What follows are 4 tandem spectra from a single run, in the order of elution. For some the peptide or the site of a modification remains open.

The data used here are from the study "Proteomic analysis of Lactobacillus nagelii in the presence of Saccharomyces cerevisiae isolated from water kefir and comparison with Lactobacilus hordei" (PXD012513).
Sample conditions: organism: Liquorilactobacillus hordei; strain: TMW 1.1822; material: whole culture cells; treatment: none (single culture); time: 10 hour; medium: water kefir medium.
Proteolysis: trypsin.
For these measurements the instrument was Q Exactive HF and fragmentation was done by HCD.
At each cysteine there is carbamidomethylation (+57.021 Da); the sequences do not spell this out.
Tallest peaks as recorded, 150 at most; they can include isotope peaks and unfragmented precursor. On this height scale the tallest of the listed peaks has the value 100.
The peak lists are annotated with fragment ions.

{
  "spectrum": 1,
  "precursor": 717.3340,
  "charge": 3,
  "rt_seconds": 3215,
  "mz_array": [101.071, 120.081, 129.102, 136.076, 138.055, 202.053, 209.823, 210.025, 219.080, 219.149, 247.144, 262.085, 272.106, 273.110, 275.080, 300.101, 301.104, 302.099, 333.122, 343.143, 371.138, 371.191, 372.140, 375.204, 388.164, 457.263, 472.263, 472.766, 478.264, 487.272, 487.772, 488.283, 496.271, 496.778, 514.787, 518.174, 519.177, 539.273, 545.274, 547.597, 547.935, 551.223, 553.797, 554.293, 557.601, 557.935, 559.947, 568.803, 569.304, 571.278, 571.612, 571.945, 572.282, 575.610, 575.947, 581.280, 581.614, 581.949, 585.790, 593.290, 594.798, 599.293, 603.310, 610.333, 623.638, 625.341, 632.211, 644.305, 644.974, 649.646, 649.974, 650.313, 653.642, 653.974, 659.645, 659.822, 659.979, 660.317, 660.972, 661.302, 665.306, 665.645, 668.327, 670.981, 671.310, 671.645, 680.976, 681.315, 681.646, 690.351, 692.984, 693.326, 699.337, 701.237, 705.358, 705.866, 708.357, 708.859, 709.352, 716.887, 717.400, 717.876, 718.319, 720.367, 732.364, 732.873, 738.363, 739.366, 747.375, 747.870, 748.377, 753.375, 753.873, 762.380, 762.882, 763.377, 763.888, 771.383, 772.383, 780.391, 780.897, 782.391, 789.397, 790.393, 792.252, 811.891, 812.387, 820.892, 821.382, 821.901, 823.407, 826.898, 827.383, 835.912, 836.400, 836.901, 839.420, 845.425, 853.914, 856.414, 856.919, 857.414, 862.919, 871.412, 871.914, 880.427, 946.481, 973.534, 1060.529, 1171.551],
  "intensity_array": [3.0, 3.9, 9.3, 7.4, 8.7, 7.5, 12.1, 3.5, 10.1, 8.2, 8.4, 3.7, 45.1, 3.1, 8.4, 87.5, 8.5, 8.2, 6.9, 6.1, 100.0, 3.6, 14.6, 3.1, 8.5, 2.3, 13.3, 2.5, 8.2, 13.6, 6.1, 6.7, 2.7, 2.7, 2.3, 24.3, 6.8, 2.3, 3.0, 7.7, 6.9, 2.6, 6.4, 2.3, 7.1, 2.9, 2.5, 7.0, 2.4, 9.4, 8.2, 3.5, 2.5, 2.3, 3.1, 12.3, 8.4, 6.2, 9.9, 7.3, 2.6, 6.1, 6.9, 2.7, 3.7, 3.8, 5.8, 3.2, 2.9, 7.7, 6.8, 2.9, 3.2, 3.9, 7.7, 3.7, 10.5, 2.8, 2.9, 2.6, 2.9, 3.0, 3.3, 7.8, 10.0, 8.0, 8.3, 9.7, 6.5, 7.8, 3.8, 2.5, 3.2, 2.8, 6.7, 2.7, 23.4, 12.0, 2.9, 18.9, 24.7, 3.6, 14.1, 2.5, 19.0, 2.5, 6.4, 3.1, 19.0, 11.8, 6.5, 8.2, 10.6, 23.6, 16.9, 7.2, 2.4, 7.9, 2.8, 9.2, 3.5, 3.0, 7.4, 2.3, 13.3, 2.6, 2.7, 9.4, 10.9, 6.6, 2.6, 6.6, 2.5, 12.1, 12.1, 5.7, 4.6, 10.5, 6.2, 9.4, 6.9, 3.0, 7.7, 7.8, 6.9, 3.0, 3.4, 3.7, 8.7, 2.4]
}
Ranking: not identified

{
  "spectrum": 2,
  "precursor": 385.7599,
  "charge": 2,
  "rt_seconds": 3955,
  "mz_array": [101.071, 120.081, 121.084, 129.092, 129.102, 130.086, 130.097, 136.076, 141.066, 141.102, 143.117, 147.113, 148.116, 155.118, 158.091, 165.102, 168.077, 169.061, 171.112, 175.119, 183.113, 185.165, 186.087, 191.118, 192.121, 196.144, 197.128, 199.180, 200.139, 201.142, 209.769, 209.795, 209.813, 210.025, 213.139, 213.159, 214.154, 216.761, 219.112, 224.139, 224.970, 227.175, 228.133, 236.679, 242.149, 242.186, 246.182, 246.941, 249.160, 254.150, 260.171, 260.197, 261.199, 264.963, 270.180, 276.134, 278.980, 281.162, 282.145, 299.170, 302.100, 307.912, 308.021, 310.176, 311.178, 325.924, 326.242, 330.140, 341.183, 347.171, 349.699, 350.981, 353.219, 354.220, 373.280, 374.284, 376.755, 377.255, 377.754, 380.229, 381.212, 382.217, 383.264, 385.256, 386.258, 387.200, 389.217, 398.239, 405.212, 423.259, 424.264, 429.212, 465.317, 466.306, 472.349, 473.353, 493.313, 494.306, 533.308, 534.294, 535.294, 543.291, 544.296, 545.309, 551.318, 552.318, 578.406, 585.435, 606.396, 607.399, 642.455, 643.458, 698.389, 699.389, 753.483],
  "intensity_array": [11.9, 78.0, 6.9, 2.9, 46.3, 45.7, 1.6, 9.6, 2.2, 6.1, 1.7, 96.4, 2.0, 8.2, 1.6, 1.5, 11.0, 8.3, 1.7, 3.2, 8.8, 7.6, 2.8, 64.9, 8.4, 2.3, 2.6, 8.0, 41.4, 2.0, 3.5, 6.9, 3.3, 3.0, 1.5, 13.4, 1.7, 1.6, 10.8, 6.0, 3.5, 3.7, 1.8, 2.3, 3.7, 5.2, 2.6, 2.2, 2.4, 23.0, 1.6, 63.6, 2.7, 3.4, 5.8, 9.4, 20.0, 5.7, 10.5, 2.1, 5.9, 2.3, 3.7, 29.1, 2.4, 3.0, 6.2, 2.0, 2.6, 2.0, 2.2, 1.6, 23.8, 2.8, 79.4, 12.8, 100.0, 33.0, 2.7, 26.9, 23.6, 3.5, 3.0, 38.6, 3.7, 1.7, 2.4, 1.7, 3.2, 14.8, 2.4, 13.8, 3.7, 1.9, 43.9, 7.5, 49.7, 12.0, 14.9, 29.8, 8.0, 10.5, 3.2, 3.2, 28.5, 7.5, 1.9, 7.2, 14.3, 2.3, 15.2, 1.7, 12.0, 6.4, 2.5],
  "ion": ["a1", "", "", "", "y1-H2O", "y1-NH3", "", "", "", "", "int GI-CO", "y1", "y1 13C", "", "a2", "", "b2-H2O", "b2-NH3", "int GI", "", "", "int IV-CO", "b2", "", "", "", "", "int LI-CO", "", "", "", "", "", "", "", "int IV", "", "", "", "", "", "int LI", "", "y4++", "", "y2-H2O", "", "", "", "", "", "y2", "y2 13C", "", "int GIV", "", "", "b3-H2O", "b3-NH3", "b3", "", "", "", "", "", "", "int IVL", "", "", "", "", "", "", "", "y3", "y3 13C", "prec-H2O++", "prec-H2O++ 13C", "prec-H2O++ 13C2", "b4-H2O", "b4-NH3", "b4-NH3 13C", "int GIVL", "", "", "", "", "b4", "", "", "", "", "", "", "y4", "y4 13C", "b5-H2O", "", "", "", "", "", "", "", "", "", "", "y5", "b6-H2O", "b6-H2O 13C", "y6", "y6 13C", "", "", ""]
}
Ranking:
* QGIVLIK | 60%
* anything else | 40%

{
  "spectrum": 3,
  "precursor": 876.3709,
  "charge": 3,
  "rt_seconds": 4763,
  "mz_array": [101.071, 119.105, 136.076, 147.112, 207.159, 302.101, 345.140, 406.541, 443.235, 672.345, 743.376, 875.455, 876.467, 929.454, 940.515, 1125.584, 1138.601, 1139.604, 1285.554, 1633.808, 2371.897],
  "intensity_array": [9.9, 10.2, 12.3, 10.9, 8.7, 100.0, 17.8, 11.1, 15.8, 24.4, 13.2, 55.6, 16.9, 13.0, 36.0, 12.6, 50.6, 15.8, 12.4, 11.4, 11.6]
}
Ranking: not identified

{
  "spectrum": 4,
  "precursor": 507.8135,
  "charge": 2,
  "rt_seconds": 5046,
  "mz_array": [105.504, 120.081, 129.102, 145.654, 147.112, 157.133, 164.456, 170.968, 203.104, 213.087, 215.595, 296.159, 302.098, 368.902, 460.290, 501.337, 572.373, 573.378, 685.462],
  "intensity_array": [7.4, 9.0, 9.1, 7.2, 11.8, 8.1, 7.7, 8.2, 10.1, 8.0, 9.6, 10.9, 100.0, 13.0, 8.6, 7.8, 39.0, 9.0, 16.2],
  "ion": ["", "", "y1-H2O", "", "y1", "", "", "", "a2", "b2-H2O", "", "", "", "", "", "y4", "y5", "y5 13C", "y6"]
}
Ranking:
* ETVLAQIIK | 95%
Chemical formula: C46H83N11O14
Backbone bonds with an ion: 4 of 8
Order not shown by the fragments: E1-V3, Q6-I8